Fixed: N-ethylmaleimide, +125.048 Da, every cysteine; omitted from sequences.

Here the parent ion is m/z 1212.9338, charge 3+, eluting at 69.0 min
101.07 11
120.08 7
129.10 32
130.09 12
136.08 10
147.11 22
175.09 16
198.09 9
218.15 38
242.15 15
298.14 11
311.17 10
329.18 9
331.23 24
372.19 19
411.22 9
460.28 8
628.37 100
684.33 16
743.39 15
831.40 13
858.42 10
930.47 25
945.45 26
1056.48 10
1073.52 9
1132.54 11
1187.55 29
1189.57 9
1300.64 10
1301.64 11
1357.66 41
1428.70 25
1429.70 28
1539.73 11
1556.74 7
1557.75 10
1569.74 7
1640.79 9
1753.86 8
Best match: KQDPSGAFVW(+15.99)TTYAALQSLQAGLNQSDDPAEIAK (fairly confident, 90%)
Bond coverage: 19 of 33
Precursor neutral mass: 3635.780 Da
Order taken from the database: K1-D3, P4-A7, T11-L19, P29-A30
Assignments: 628.37 [y6+]; 1357.66 [y13+]; 218.15 [y2+]; 129.10 [y1-H2O+]; 1187.55 [y11+]; 1429.70 [y14+ M+1]; 945.45 [y9+]; 930.47 [b9+]; 1428.70 [y14+]; 331.23 [y3+]; 147.11 [y1+]; 372.19 [b3+]; 684.33 [b7+]; 242.15 [LQ internal]; 743.39 [y7+]; 831.40 [b8+]; 130.09 [y1-NH3+]; 298.14 [PAE internal]; 1539.73 [y15-NH3+]; 101.07 [imm Q]; 1132.54 [b10+]; 1301.64 [y12+ M+1]; 858.42 [y8+]; 1300.64 [y12+]; 311.17 [LQS-H2O internal]; 1557.75 [y15+ M+1]; 1056.48 [y10-NH3+]; 136.08 [imm Y]; 1073.52 [y10+]; 411.22 [PAEI internal]; 329.18 [LQS internal]; 460.28 [y4+]; 1556.74 [y15+]; 120.08 [imm F]

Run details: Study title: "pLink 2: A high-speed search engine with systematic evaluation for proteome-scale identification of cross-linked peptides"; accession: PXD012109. The biological material was derived from Escherichia coli. Experimental condition: material: periplasmic proteins; medium: M9 medium; mixed: unlabeled and 15N-labeled cells; fraction: 7. Proteolysis was carried out with trypsin. Measured on Q Exactive (HCD).